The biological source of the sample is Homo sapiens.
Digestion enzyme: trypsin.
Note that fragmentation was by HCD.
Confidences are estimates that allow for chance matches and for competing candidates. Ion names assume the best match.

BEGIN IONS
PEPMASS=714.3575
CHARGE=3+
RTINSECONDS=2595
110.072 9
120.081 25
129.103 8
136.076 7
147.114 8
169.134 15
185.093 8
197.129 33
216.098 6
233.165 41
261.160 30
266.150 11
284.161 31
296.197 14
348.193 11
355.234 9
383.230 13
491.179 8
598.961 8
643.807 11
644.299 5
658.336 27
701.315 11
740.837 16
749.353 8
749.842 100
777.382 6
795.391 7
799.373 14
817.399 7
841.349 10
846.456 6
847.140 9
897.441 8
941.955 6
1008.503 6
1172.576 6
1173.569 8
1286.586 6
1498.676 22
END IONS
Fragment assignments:
y12++: 749.842
a2: 233.165
internal-PV: 197.129
internal-SPV: 284.161
b2: 261.160
y5: 658.336
immonium F: 120.081
y12: 1498.676
y12-H2O++: 740.837
internal-PV-CO: 169.134
internal-PVV: 296.197
y13++: 799.373
internal-SPVV: 383.230
b3: 348.193
y10++: 643.807
internal-SPV-H2O: 266.150
y11++: 701.315
immonium H: 110.072
internal-PN[Deamidated]YD: 491.179
y1: 147.114
internal-SP: 185.093
y1-H2O: 129.103
y15++: 897.441
immonium Y: 136.076
y6: 795.391
y8: 1008.503
y10: 1286.586
Best match: FLSPVVPN[Deamidated]YDNVHPNYHK
Assignment confidence: high
Runners-up: -
Matched intensity: 84% | Bond coverage: 10 of 17 | Source protein: Eukaryotic translation initiation factor 3 subunit L (EIF3L, Q9Y262) | Position in protein: 420-437 | Taxon: Homo sapiens | Measured neutral mass: 2140.051 Da